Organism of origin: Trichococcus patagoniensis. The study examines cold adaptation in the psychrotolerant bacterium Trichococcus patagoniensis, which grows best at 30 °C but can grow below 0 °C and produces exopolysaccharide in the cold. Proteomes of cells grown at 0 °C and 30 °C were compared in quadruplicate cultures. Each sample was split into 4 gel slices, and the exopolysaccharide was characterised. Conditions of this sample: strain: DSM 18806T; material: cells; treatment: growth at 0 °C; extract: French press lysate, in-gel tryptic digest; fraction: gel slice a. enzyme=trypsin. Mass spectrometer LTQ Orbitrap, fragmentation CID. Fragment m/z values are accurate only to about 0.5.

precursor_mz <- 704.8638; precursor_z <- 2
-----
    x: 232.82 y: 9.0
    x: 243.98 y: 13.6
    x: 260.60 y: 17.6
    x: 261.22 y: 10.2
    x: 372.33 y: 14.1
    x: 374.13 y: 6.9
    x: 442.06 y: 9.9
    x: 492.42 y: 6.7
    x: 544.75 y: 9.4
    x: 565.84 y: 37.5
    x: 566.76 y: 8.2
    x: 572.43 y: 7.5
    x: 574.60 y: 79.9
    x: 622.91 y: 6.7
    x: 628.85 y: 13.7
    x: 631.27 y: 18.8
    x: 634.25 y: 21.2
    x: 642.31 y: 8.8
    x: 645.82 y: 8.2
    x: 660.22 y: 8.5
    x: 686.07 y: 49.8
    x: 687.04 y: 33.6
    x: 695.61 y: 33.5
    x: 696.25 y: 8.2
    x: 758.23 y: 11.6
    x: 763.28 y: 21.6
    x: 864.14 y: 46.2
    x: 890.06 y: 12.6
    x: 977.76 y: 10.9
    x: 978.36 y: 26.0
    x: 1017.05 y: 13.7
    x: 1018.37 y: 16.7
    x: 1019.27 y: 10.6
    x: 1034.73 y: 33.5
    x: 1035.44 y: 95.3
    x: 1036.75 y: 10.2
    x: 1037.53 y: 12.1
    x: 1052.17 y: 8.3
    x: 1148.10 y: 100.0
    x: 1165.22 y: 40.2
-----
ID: FLIGNTEDFQPK
Posterior probability: 0.99
Bond coverage: 9 of 11 | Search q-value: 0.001 | Protein: Isoleucine--tRNA ligase (ileS, A0A2T5IR36) | Residues: 652-663 | Taxon: Trichococcus patagoniensis | Precursor neutral mass: 1407.713 Da
Explained peaks:
243.98  y2
261.22  b2
372.33  y3
374.13  b3
565.84  y10-H2O++
574.60  y10++
631.27  y11++
634.25  y5
695.61  prec-H2O++
758.23  b7-NH3
763.28  y6
864.14  y7
978.36  y8
1018.37  y9-NH3
1019.27  y9-NH3 isotope
1035.44  y9
1037.53  b9
1165.22  b10